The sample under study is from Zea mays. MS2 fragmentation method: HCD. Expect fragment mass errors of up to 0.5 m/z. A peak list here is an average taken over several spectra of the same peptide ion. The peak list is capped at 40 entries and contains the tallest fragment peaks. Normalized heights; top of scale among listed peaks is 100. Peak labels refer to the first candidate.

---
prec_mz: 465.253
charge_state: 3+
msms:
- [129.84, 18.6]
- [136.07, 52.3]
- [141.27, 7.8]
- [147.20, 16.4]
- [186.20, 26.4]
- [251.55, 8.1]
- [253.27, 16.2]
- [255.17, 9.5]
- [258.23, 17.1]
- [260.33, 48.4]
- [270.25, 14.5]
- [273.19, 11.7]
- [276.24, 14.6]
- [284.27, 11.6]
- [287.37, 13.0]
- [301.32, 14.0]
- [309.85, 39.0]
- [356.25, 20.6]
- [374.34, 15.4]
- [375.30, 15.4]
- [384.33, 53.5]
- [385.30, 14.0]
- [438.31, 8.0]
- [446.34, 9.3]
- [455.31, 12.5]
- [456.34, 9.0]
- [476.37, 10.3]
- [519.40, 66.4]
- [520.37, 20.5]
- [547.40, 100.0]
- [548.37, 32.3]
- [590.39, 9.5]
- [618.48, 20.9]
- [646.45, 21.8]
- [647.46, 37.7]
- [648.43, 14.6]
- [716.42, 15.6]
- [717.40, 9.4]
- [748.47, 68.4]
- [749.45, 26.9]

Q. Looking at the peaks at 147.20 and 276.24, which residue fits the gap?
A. It works out to 129.04, which fits glutamate (E) (residue mass 129.04).

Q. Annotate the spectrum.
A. 147.20 = y1 +K, 276.24 = y2 +E, 375.30 = y3 +V, 476.37 = y4 +T, 590.39 = y5 +N, 647.46 = y6 +G, 748.47 = y7 +T, 270.25 = b2 +LR, 384.33 = b3 +N, 547.40 = b4 +Y, 646.45 = b5 +V, 374.34 = b6++ +T, 258.23 = y2-H2O, 253.27 = b2-NH3, 356.25 = a3, 519.40 = a4, 618.48 = a5, 136.07 = immonium Y, 385.30 = b3 isotope, 548.37 = b4 isotope, 648.43 = y6 isotope, 749.45 = y7 isotope

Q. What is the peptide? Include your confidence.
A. LRNYVTGNTVEK
How sure: 99%

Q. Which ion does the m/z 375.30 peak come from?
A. Peak m/z 375.30 -> y3: the last 3 residues (VEK), charge 1+.